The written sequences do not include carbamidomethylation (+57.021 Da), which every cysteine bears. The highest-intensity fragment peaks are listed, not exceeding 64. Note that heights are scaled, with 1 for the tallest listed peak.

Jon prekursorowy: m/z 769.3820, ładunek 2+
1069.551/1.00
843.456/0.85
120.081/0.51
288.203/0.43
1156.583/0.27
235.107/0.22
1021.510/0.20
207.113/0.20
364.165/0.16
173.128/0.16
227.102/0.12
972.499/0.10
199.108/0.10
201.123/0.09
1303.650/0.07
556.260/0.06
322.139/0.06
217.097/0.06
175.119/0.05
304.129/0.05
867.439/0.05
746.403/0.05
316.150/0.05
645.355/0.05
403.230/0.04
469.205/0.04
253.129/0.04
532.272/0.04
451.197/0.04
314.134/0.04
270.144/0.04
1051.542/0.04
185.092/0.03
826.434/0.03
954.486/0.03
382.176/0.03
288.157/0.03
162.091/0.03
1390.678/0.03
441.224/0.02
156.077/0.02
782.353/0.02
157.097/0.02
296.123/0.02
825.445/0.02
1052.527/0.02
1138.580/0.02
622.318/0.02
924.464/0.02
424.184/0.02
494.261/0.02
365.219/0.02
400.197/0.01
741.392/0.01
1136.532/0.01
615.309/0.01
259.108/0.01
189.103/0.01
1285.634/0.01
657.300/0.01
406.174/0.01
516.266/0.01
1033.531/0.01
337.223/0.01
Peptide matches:
#1 FSFSPEPTLEDIR | 0.99
Mods: none; Chemical formula: C70H104N16O23; Calculated mass: 1536.7460 Da; Precursor error: +2.2 ppm; Matched intensity: 83%; Measured neutral mass: 1536.749 Da
Marked peaks:
immonium F: 120.081
SP-CO internal: 157.097
y(1): 175.119
SP internal: 185.092
PT internal: 199.108
a(2): 207.113
b(2)-H2O: 217.097
PE internal: 227.102
b(2): 235.107
y(2): 288.203
SPE-H2O internal: 296.123
SFS-H2O internal: 304.129
SPE internal: 314.134
SFS internal: 322.139
b(3)-H2O: 364.165
b(3): 382.176
y(3): 403.230
b(4)-H2O: 451.197
b(4): 469.205
y(4): 532.272
PTLED internal: 556.260
y(5): 645.355
y(6): 746.403
y(7)-H2O: 825.445
y(7)-NH3: 826.434
y(7): 843.456
y(8)-H2O: 954.486
y(8): 972.499
y(9)-H2O: 1051.542
y(9)-NH3: 1052.527
y(9): 1069.551
y(10)-H2O: 1138.580
y(10): 1156.583
y(11)-H2O: 1285.634
y(11): 1303.650
y(12): 1390.678

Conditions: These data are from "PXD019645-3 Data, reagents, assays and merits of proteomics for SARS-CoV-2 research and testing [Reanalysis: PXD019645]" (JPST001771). Sample details: material: cells. Proteolysis was carried out with trypsin. Instrument of acquisition: Orbitrap Fusion Lumos.